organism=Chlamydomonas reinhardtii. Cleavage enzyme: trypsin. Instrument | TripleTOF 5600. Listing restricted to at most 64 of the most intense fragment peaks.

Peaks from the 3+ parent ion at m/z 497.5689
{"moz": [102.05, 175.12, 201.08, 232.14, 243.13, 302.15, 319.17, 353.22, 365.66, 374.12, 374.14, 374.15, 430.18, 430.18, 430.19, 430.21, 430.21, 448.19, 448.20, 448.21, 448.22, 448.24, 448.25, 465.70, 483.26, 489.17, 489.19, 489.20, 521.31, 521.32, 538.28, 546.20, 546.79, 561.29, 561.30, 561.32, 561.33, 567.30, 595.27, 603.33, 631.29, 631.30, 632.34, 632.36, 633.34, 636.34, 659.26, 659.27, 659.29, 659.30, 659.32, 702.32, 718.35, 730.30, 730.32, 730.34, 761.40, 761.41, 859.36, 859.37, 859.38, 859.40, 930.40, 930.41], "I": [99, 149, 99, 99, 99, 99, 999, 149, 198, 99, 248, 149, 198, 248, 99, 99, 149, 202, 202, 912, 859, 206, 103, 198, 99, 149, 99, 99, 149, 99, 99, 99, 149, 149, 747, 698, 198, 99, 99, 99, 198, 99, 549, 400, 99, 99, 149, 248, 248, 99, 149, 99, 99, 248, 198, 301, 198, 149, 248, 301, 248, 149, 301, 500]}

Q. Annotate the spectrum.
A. {"y1": 175.12, "y2": 232.14, "y3": 319.17, "y4": 448.21, "y5": 561.30, "y6": 632.34, "b3": 374.14, "b4": 489.17, "b5": 546.20, "b6": 659.27, "b7": 730.30, "b8": 859.36, "b9": 930.40, "y3-NH3": 302.15, "y4-H2O": 430.21}

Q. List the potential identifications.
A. PM(+15.99)EDGLAEAIESGR (near certain)

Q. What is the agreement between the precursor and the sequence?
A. By calculation the m/z is 497.5646, which means an error of +8.7 ppm.